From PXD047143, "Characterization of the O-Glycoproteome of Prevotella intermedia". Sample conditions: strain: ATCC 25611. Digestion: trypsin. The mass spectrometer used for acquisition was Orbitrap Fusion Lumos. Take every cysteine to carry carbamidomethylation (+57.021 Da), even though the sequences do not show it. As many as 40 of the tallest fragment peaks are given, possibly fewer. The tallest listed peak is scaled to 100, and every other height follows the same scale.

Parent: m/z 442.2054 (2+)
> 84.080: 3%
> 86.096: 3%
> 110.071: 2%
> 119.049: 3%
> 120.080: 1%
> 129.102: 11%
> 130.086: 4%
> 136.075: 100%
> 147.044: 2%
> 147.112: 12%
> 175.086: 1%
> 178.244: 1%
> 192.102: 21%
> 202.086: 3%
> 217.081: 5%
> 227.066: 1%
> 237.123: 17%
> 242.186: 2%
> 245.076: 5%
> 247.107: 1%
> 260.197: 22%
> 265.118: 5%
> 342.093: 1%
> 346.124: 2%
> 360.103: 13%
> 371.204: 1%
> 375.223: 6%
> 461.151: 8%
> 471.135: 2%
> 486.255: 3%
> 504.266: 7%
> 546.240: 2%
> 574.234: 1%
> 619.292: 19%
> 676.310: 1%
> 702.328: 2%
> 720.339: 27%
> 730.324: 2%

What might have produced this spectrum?
YTDEDLK [near certain]

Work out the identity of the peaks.
147.112 y1, 260.197 y2, 375.223 y3, 504.266 y4, 619.292 y5, 720.339 y6, 265.118 b2, 129.102 y1-H2O, 130.086 y1-NH3, 242.186 y2-H2O, 486.255 y4-H2O, 702.328 y6-H2O, 247.107 b2-H2O, 237.123 a2, 217.081 TD internal, 227.066 DE-H2O internal, 245.076 DE internal, 342.093 DED-H2O internal, 346.124 TDE internal, 360.103 DED internal, 461.151 TDED internal, 84.080 imm K-NH3, 86.096 imm L/I, 136.075 imm Y

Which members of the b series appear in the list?
b2.